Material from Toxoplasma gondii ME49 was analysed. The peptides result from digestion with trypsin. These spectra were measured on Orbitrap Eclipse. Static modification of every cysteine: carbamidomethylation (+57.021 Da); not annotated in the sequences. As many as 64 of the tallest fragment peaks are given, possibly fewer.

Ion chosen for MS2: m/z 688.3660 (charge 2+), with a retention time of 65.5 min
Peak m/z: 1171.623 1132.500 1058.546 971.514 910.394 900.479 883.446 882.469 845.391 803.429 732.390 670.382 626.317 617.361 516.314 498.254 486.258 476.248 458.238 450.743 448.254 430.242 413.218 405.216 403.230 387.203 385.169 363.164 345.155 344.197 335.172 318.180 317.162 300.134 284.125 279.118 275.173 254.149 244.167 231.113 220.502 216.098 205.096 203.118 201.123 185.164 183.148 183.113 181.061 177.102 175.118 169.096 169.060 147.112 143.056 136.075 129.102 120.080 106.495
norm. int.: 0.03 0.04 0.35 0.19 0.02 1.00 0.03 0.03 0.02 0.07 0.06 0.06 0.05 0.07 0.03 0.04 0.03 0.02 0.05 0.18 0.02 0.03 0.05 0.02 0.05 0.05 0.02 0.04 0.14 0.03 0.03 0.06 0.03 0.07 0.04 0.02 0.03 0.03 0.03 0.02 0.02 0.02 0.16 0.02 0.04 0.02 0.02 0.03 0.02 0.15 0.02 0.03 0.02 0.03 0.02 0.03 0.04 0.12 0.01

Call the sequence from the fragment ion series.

The precursor at m/z 688.3660, charge 2+, has a neutral mass of 1374.717 Da.

From the C-terminus, the y series, with water plus one proton (19.018) as its origin:
y1 147.112: +128.094 = K
y ion 275.173: +128.061 = a gap that fits Q, or A + G (order open)
y ion 403.230: +128.057 = Q
y ion 516.314: +113.084 = L/I
y ion 617.361: +101.047 = T
y ion 732.390: +115.029 = D
y ion 803.429: +71.039 = A
y ion 900.479: +97.050 = P
y ion 971.514: +71.035 = A
y ion 1058.546: +87.032 = S
y ion 1171.623: +113.077 = L/I
Between the last y ion and the whole peptide (MH+): 204.10 = a gap that fits F + G (order open)

b series | from N-terminus | start H+ (1.007):
b2 205.096: +204.089 = a gap that fits F + G (order open)
b3 318.180: +113.084 = L/I
b4 405.216: +87.036 = S
b5 476.248: +71.032 = A

Partial sequence: [204.089]LSAPADTLQ[128.061]K. L is written for L/I.

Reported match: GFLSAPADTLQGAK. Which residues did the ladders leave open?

GF weighs 204.090, for the gap of 204.089.
GA weighs 128.059, for the gap of 128.061.
Peptide mass: 1374.714 Da (calculated).

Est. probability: 99%
Labelled peaks: 147.112 y1 | 275.173 y3 | 403.230 y4 | 516.314 y5 | 617.361 y6 | 732.390 y7 | 803.429 y8 | 900.479 y9 | 450.743 y9^2 | 971.514 y10 | 486.258 y10^2 | 1058.546 y11 | 1171.623 y12 | 205.096 b2 | 318.180 b3 | 405.216 b4 | 476.248 b5 | 129.102 y1-H2O | 201.123 y2-NH3 | 882.469 y9-H2O | 883.446 y9-NH3 | 387.203 b4-H2O | 458.238 b5-H2O | 177.102 a2 | 448.254 a5 | 169.096 int AP | 284.125 int PAD | 385.169 int PADT | 498.254 int PADTL | 626.317 int PADTLQ | 120.080 immonium F